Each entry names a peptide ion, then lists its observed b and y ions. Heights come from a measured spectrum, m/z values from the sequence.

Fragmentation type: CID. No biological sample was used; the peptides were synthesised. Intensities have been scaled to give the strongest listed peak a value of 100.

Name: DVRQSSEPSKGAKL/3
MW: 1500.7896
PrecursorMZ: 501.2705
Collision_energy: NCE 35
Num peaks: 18
215.103 2 b2
260.197 2 y2
350.721 80 y7++
371.204 7 b3
388.255 14 y4
401.688 7 b7++
458.759 2 y9++
516.350 7 y5
586.294 18 b5
603.382 14 y6
621.807 9 b12++
644.354 9 y12++
673.326 18 b6
685.855 100 b13++
700.435 70 y7
802.369 73 b7
829.478 2 y8
986.454 2 b9

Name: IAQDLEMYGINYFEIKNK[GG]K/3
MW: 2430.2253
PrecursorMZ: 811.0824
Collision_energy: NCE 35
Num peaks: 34
313.187 4 b3
316.198 3 y4++
372.740 3 y5++
389.251 17 y2
428.214 10 b4
437.261 23 y6++
503.294 9 y3
510.795 4 y7++
541.298 10 b5
592.327 5 y8++
631.389 8 y4
649.349 17 y9++
670.341 13 b6
705.891 14 y10++
734.401 94 y11++
744.473 47 y5
801.381 22 b7
815.933 14 y12++
873.515 5 y6
881.453 100 y13++
945.975 89 y14++
964.444 10 b8
964.977 8 b16++
1002.517 42 y15++
1020.584 7 y7
1021.466 13 b9
1060.030 98 y16++
1124.059 21 y17++
1134.550 5 b10
1143.067 2 b18++
1159.578 39 y18++
1183.647 3 y8
1248.593 3 b11
1297.690 3 y9

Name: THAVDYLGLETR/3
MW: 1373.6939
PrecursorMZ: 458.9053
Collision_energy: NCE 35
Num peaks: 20
175.119 2 y1
259.650 9 y4++
276.167 9 y2
288.161 27 y5++
344.703 11 y6++
400.701 100 b7++
405.209 49 y3
409.219 1 b4
426.235 1 y7++
429.211 25 b8++
485.753 43 b9++
518.293 13 y4
524.246 1 b5
550.275 14 b10++
575.315 100 y5
600.798 4 b11++
687.310 32 b6
688.399 12 y6
800.394 19 b7
857.415 13 b8

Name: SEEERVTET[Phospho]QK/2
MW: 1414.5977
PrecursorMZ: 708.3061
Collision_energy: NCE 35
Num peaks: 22
217.082 5 b2
275.171 13 y2
316.138 4 b5++
343.641 4 y5++
416.196 6 b7++
456.185 16 y3
475.167 6 b4
535.748 38 y8++
571.224 3 b9++
585.228 11 y4
600.269 30 y9++
631.268 30 b5
635.253 23 b10++
686.276 100 y5
730.337 37 b6
785.344 5 y6
831.384 17 b7
941.445 16 y7
960.427 74 b8
1070.488 3 y8
1141.441 6 b9
1269.500 11 b10

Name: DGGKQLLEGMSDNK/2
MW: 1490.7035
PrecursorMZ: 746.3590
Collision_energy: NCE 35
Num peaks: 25
261.156 18 y2
358.172 5 b4
376.183 4 y3
463.215 14 y4
486.231 13 b5
567.777 1 y10++
594.255 5 y5
599.315 17 b6
616.285 4 b12++
631.824 5 y11++
651.277 50 y6
660.335 10 y12++
673.306 3 b13++
688.846 100 y13++
712.399 24 b7
780.319 38 y7
841.441 19 b8
893.403 39 y8
898.463 3 b9
1006.487 35 y9
1029.503 12 b10
1116.535 12 b11
1134.546 26 y10
1231.562 31 b12
1345.605 4 b13

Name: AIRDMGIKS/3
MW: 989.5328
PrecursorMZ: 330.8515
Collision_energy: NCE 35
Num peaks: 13
185.128 5 b2
202.629 3 y4++
228.632 6 b4++
234.145 3 y2
268.149 2 y5++
294.152 9 b5++
322.663 3 b6++
347.229 4 y3
404.250 100 y4
456.257 6 b4
460.255 17 y8++
535.291 2 y5
587.297 2 b5

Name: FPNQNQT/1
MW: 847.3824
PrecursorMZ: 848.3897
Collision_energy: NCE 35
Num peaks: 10
245.128 2 b2
248.124 1 y2
359.171 6 b3
362.167 6 y3
487.230 33 b4
490.226 9 y4
601.273 45 b5
604.269 14 y5
701.321 43 y6
729.331 100 b6

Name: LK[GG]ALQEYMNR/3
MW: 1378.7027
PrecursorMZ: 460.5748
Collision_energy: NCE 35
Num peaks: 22
175.119 6 y1
210.605 3 y3++
270.679 10 b4++
289.162 30 y2
292.136 38 y4++
334.708 59 b5++
356.229 14 b2
399.229 52 b6++
420.202 100 y3
427.266 12 b3
477.229 2 y7++
480.761 50 b7++
512.748 5 y8++
540.350 25 b4
546.281 18 b8++
583.266 75 y4
603.303 3 b9++
633.817 8 y9++
668.409 24 b5
712.308 58 y5
797.452 25 b6
960.515 2 b7

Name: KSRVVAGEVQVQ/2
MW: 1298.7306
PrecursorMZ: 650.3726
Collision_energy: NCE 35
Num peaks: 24
246.145 8 y2
372.235 2 b3
374.203 4 y3
414.240 2 b8++
463.775 7 b9++
471.304 4 b4
473.272 6 y4
527.804 45 b10++
542.809 3 y10++
570.372 14 b5
577.338 100 b11++
586.325 6 y11++
602.314 5 y5
641.409 51 b6
698.431 4 b7
730.373 5 y7
827.473 14 b8
829.441 2 y8
926.542 24 b9
928.510 2 y9
1054.600 26 b10
1084.611 1 y10
1153.669 17 b11
1171.643 6 y11